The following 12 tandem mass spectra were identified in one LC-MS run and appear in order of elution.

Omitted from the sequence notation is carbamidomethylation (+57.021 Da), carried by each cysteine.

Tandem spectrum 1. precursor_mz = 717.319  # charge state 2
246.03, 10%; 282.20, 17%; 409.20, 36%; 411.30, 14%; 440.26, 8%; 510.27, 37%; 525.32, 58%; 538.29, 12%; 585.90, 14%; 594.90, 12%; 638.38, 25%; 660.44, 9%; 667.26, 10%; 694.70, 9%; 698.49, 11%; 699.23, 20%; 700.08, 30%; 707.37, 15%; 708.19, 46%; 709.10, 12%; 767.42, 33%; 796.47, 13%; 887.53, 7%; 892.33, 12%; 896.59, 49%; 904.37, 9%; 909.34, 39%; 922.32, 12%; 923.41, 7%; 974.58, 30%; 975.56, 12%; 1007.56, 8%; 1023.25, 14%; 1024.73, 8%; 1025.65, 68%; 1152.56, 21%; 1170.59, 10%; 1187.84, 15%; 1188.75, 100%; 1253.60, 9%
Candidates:
- NMYEEEINETR(+6) | 99%
Modifications: a heavy SILAC label on R11
From protein: Lamin-B1 (Lmnb1, P14733)
Fragment ions: 246.03: b2 | 282.20: y2 | 409.20: b3 | 411.30: y3 | 510.27: a4 | 525.32: y4 | 538.29: b4 | 585.90: y9-18^2+ | 594.90: y9^2+ | 638.38: y5 | 660.44: y10^2+ | 667.26: b5 | 708.19: precursor-18^2+ | 767.42: y6 | 796.47: b6 | 892.33: b7-17 | 896.59: y7 | 909.34: b7 | 1007.56: y8-18 | 1023.25: b8 | 1025.65: y8 | 1152.56: b9 | 1170.59: y9-18 | 1188.75: y9 | 1253.60: b10

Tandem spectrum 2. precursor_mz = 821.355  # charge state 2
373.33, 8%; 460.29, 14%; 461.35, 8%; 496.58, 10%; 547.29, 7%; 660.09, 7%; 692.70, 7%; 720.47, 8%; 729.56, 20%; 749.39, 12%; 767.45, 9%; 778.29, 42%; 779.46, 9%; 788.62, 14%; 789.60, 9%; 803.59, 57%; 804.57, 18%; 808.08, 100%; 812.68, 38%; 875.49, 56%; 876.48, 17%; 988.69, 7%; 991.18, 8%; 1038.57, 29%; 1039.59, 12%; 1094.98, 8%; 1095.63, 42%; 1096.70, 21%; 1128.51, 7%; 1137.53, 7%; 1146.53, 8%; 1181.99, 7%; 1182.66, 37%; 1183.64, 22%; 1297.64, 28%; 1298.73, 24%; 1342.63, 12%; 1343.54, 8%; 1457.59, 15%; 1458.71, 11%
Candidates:
- SPCDSGYSYETIEK(+6) | 99%
Modifications: a heavy SILAC label on K14
From protein: Microtubule-associated protein 1B (Map1b, P14873)
Fragment ions: 460.29: b4 | 496.58: y4 | 547.29: b5 | 720.47: y12-18^2+ | 729.56: y12^2+ | 749.39: b7-18 | 767.45: b7 | 778.29: y13^2+ | 788.62: y6 | 789.60: y6 isotope | 812.68: precursor-18^2+ | 875.49: y7 | 876.48: y7 isotope | 1038.57: y8 | 1039.59: y8 isotope | 1095.63: y9 | 1096.70: y9 isotope | 1128.51: b10-18 | 1146.53: b10 | 1182.66: y10 | 1183.64: y10 isotope | 1297.64: y11 | 1298.73: y11 isotope | 1342.63: b12-18 | 1343.54: b12-18 isotope | 1457.59: y12 | 1458.71: y12 isotope

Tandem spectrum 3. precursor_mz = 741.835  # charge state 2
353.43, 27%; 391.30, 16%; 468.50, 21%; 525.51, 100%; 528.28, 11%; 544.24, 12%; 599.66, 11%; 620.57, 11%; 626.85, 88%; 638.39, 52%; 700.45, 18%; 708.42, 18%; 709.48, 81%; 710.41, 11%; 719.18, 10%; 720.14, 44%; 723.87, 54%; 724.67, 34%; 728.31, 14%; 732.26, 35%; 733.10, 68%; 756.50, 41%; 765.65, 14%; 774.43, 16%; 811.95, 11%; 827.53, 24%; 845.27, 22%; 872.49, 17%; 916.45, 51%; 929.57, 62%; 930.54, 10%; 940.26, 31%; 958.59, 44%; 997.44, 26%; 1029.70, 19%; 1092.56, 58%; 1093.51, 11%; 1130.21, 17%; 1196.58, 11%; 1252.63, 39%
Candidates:
- TECYGYALGDATR(+6) | 99%
Modifications: a heavy SILAC label on R13
From protein: Serine/threonine-protein phosphatase 5 (Ppp5c, Q60676)
Fragment ions: 353.43: y3 | 391.30: b3 | 468.50: y4 | 525.51: y5 | 626.85: y11^2+ | 638.39: y6 | 709.48: y7 | 710.41: y7 isotope | 733.10: precursor-18^2+ | 774.43: b6 | 827.53: b7-18 | 845.27: b7 | 872.49: y8 | 929.57: y9 | 930.54: y9 isotope | 958.59: b8 | 997.44: b9-18 | 1092.56: y10 | 1093.51: y10 isotope | 1252.63: y11

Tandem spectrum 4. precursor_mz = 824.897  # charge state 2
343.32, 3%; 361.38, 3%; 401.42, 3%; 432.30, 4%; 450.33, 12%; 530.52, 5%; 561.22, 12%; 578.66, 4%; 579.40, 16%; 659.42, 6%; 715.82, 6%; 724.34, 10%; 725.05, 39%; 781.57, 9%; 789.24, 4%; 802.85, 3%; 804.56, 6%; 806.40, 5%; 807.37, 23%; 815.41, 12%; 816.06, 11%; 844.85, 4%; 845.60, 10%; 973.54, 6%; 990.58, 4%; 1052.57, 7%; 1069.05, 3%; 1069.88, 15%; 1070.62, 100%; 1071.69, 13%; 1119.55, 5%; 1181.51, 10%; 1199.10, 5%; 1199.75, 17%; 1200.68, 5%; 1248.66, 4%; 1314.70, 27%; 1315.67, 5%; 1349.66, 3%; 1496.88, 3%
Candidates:
- AEK(+6)DEPGAWEETFK(+6) | 99%
Modifications: a heavy SILAC label on K3 and a heavy SILAC label on K14
From protein: Neutral alpha-glucosidase AB (Ganab, Q8BHN3)
Fragment ions: 401.42: y3 | 432.30: b4-18 | 450.33: b4 | 530.52: y4 | 561.22: b5-18 | 579.40: b5 | 725.05: y12^2+ | 804.56: b8 | 816.06: precursor-18^2+ | 845.60: y6 | 990.58: b9 | 1052.57: y9-18 | 1070.62: y9 | 1071.69: y9 isotope | 1119.55: b10 | 1199.75: y10 | 1200.68: y10 isotope | 1248.66: b11 | 1314.70: y11 | 1315.67: y11 isotope | 1349.66: b12 | 1496.88: b13

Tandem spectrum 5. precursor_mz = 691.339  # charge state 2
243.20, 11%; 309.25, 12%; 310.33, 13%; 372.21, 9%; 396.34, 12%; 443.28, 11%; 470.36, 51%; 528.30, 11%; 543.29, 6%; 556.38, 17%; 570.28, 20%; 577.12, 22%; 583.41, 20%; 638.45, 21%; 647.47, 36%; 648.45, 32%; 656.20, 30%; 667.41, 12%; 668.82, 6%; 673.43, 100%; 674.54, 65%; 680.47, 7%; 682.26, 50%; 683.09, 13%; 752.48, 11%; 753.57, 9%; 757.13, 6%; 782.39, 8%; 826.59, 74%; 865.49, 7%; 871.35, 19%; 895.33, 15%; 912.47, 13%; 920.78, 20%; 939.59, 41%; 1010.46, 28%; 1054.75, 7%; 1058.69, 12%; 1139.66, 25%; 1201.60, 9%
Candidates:
- LEEALENLCER(+6) | 99%
Modifications: a heavy SILAC label on R11
From protein: Protein canopy homolog 4 (Cnpy4, Q8BQ47)
Fragment ions: 243.20: b2 | 310.33: y2 | 372.21: b3 | 443.28: b4 | 470.36: y3 | 556.38: b5 | 570.28: y9^2+ | 583.41: y4 | 667.41: b6-18 | 680.47: y5-17 | 682.26: precursor-18^2+ | 782.39: b7-17 | 826.59: y6 | 912.47: b8 | 939.59: y7 | 1010.46: y8 | 1054.75: b9-18 | 1139.66: y9 | 1201.60: b10

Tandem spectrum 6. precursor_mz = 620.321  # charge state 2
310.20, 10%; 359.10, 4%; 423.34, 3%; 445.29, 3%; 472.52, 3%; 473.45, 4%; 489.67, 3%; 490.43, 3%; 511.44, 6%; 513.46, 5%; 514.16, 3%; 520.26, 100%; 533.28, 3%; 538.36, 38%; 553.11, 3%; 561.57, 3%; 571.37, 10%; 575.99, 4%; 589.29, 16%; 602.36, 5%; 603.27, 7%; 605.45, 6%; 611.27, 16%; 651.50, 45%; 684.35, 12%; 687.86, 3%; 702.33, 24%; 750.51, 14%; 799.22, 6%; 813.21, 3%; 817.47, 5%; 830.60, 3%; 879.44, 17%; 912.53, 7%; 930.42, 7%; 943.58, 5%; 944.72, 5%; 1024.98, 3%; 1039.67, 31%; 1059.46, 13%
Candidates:
- SICEVLDLER(+6) | 99%
Modifications: a heavy SILAC label on R10
From protein: Protein DEK (Dek, Q7TNV0)
Fragment ions: 310.20: y2 | 423.34: y3 | 520.26: y8^2+ | 538.36: y4 | 571.37: b5-18 | 589.29: b5 | 611.27: precursor-18^2+ | 651.50: y5 | 684.35: b6-18 | 702.33: b6 | 750.51: y6 | 817.47: b7 | 879.44: y7 | 912.53: b8-18 | 930.42: b8 | 1039.67: y8 | 1059.46: b9

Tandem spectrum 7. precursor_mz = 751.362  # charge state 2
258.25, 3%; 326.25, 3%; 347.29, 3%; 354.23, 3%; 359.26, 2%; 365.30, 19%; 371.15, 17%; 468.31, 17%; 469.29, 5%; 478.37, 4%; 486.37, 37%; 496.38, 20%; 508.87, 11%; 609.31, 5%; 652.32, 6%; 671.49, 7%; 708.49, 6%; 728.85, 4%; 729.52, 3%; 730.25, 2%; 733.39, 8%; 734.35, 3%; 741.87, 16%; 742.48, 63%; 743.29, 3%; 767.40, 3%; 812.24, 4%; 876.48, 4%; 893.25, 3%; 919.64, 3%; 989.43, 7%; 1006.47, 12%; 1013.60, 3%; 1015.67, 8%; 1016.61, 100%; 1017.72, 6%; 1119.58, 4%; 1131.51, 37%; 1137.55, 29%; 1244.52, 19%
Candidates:
- CPLDPYFIMPDK(+6) | 99%
Modifications: a heavy SILAC label on K12
From protein: DNA replication licensing factor MCM5 (Mcm5, P49718)
Fragment ions: 258.25: b2 | 347.29: y3-18 | 365.30: y3 | 371.15: b3 | 468.31: b4-18 | 469.29: b4-18 isotope | 478.37: y4-18 | 486.37: b4 | 496.38: y4 | 508.87: y8^2+ | 609.31: y5 | 671.49: y11^2+ | 742.48: precursor-18^2+ | 893.25: b7 | 919.64: y7 | 1006.47: b8 | 1016.61: y8 | 1017.72: y8 isotope | 1119.58: b9-18 | 1131.51: y9 | 1137.55: b9 | 1244.52: y10

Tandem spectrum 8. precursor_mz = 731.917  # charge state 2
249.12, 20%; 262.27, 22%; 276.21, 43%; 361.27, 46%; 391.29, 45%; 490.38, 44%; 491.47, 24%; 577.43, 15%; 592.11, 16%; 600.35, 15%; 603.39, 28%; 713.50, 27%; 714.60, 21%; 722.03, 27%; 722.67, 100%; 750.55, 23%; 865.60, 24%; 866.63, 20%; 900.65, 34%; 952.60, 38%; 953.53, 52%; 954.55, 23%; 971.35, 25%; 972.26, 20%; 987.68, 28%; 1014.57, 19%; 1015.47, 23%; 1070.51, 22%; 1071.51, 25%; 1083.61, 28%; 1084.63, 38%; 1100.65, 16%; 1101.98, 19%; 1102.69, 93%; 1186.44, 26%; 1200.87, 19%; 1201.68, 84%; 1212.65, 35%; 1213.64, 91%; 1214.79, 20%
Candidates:
- NFVDSPIIVDIPK(+6) | 99%
Modifications: a heavy SILAC label on K13
From protein: Lysosomal acid glucosylceramidase (Gba1, P17439)
Fragment ions: 262.27: b2 | 361.27: b3 | 577.43: y5 | 722.67: precursor-18^2+ | 900.65: y8 | 987.68: y9 | 1083.61: b10-17 | 1100.65: b10 | 1102.69: y10 | 1201.68: y11 | 1213.64: b11 | 1214.79: b11 isotope

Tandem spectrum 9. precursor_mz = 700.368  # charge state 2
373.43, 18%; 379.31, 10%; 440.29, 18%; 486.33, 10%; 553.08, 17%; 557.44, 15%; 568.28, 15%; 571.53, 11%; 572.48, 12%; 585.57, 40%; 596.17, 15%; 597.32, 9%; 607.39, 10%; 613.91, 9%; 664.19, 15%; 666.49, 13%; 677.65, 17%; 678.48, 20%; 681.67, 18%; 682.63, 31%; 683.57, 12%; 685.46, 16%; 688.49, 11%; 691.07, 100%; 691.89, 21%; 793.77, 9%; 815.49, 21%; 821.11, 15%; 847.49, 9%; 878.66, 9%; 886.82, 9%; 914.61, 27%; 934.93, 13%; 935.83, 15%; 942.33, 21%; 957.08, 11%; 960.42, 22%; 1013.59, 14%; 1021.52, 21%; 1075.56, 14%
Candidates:
- TADVVVMMLDATK(+6) | 99%
Modifications: a heavy SILAC label on K13
From protein: Developmentally-regulated GTP-binding protein 2 (Drg2, Q9QXB9)
Fragment ions: 440.29: y4 | 486.33: b5 | 585.57: b6 | 691.07: precursor-18^2+ | 815.49: y7 | 847.49: b8 | 914.61: y8 | 960.42: b9 | 1013.59: y9 | 1075.56: b10

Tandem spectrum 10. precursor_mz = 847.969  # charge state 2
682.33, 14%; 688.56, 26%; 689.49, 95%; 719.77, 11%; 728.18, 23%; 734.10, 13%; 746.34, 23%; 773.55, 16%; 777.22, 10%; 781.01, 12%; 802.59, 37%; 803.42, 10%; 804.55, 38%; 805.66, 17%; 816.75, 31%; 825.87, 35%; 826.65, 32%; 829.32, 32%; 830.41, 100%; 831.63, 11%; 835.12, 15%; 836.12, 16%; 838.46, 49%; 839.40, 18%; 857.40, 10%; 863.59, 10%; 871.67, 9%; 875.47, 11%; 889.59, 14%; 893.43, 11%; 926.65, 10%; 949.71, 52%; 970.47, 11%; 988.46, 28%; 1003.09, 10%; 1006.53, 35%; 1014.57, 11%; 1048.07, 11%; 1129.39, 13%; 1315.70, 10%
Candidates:
- TSEAEDIFIPVLNIK(+6) | 85%
Modifications: a heavy SILAC label on K15
From protein: Exopolyphosphatase PRUNE1 (Prune1, Q8BIW1)
Fragment ions: 689.49: y6 | 746.34: b7 | 802.59: y7 | 803.42: y7 isotope | 875.47: b8-18 | 893.43: b8 | 949.71: y8 | 988.46: b9-18 | 1006.53: b9 | 1315.70: b12

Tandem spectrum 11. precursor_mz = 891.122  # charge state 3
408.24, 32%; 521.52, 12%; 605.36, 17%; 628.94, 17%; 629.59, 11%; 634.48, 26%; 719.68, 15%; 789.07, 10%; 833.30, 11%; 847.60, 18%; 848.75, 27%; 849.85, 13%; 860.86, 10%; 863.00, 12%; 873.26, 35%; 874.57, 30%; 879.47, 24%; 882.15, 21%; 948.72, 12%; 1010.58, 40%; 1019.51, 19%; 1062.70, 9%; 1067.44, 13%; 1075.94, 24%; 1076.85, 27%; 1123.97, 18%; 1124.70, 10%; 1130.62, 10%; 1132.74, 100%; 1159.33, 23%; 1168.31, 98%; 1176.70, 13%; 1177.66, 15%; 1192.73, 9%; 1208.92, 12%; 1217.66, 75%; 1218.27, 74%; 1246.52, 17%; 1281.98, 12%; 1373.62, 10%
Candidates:
- VTAQSTNSEETIEGEFNTVLLAVGR(+6) | 90%
Modifications: a heavy SILAC label on R25
From protein: Thioredoxin reductase 1, cytoplasmic (Txnrd1, Q9JMH6)
Fragment ions: 408.24: y4 | 521.52: y5 | 634.48: y6 | 789.07: b15^2+ | 948.72: y9 | 1010.58: b19-18^2+ | 1019.51: b19^2+ or a10 | 1075.94: b20^2+ | 1130.62: b11-18 | 1132.74: b21^2+ | 1159.33: b22-18^2+ | 1168.31: b22^2+ | 1217.66: b23^2+ | 1246.52: b24^2+

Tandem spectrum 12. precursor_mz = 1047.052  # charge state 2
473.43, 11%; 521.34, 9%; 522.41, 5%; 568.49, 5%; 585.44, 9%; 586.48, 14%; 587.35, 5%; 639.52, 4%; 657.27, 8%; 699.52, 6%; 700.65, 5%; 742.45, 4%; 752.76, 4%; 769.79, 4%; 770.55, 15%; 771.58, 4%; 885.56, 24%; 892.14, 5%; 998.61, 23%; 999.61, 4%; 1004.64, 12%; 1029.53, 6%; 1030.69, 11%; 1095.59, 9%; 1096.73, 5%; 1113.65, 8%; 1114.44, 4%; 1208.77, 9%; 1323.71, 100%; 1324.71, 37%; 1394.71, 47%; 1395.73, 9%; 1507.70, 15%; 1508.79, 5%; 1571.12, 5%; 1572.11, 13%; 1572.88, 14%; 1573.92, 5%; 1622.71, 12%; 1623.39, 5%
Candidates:
- LPFLDIAPLDIGGADQEFR(+6) | 99%
Modifications: a heavy SILAC label on R19
From protein: Collagen alpha-2(I) chain (Col1a2, Q01149)
Fragment ions: 568.49: b5-18 | 585.44: y4 | 586.48: b5 | 587.35: b5 isotope | 699.52: b6 | 742.45: a7 | 770.55: b7 | 885.56: y8 | 998.61: y9 | 999.61: y9 isotope | 1095.59: y10-18 or b10 | 1113.65: y10 | 1208.77: b11 | 1323.71: y12 | 1324.71: y12 isotope | 1394.71: y13 | 1395.73: y13 isotope | 1507.70: y14 | 1622.71: y15

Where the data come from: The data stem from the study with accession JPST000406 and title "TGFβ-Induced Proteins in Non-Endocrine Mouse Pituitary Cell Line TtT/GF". Taxon: Mus musculus. Conditions of this sample: strain: TtT/GF; material: cultured cells; silac mix: vehicle (light) and SB431542 TGFβ receptor I inhibitor (heavy); fraction: fraction 3. Proteins were cut into peptides with trypsin. The measurements were made on LTQ Orbitrap. The fragment scans are low resolution (about ±0.5 m/z).